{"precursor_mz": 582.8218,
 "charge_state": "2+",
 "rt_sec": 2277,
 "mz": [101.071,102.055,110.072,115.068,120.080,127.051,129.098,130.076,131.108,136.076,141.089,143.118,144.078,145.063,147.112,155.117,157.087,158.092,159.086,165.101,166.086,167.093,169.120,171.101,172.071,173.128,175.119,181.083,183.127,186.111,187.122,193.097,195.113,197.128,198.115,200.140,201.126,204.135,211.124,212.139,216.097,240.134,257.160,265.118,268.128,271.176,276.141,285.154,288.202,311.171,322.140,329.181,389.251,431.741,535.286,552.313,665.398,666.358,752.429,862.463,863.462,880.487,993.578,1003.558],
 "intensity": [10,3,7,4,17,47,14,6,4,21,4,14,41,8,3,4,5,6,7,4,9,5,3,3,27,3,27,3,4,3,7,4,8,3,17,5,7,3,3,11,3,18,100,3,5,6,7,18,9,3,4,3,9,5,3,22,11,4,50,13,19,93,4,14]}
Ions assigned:
immonium Q 101.071
immonium Y 136.076
a1 144.078
y1-NH3 158.092
b1 172.071
y1 175.119
int. QS 216.097
a2 257.160
int. YT 265.118
b2-NH3 268.128
y2-NH3 271.176
b2 285.154
y2 288.202
int. IQS-H2O 311.171
int. IQS 329.181
y3 389.251
y7-H2O(2+) 431.741
y4-NH3 535.286
y4 552.313
y5 665.398
y6 752.429
y7-NH3 863.462
y7 880.487
y8 993.578
Putative peptide: [Carbamidomethyl]-NIQSIYTIR (0.85)
Elemental formula: C51H85N15O16
Monoisotopic mass: 1163.6299 Da
Precursor error: -0.7 ppm
Matched intensity: 62%
Cleavages seen: 8 of 8
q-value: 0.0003
Organism: Homo sapiens
Measured neutral mass: 1163.629 Da

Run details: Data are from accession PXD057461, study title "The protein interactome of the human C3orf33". In terms of species, the sample is from Homo sapiens. Digestion of the proteins employed trypsin. Acquisition was done on Q Exactive.